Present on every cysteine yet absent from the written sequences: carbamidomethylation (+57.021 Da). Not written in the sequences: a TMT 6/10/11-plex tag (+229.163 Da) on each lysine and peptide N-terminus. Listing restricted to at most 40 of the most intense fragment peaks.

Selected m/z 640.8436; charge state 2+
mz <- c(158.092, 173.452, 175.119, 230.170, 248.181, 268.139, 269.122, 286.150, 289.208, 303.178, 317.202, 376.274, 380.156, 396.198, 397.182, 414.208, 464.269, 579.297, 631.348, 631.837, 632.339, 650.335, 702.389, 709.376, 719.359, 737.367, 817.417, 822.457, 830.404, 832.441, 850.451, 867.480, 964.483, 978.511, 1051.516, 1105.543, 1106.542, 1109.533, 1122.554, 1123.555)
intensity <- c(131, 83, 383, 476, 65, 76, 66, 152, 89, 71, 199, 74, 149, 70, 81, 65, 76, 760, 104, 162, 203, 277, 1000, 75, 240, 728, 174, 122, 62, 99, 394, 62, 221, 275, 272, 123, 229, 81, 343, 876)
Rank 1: SFDASLQQR (prob. 99%)
Modifications: only the fixed ones | Molecular formula: C52[13C]4H90N15[15N]O18 | Theoretical neutral mass: 1279.6724 Da | Error: +0.2 ppm
What each peak is: 158.092: y1-NH3, 175.119: y1, 230.170: whole tag, 286.150: y2-NH3, 289.208: a1, 303.178: y2, 317.202: b1, 414.208: y3-NH3, 464.269: b2, 579.297: b3, 631.348: y5, 631.837: p-H2O++, 632.339: p-H2O++ isotope, 650.335: b4, 702.389: y6, 709.376: a5, 719.359: b5-H2O, 737.367: b5, 817.417: y7, 822.457: a6, 832.441: b6-H2O, 850.451: b6, 964.483: y8, 978.511: b7

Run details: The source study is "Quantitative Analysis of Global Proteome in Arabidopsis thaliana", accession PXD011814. The sample was obtained from Arabidopsis thaliana. The sample: material: seedling. Digestion was done with trypsin. Instrument: Q Exactive, HCD.